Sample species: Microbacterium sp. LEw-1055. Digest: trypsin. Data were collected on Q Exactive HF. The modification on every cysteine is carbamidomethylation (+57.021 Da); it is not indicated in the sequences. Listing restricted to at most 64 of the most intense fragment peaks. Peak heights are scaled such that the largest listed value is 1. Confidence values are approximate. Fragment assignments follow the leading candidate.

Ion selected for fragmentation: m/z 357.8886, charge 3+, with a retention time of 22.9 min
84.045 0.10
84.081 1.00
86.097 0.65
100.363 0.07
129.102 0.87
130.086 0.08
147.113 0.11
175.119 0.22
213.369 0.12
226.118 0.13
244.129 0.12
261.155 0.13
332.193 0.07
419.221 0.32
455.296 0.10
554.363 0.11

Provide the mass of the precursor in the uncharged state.
1070.644 Da, the result of (m/z minus 1.00728) times 3.

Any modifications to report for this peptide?
No, nothing to report.

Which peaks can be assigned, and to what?
  147.113 y1
  261.155 y2
  332.193 y3
  419.221 y4
  455.296 b5
  554.363 b6
  129.102 y1-H2O
  130.086 y1-NH3
  244.129 y2-NH3
  84.081 K-NH3 immonium
  86.097 L/I immonium

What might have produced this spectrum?
VKLGGVVSANK (99%)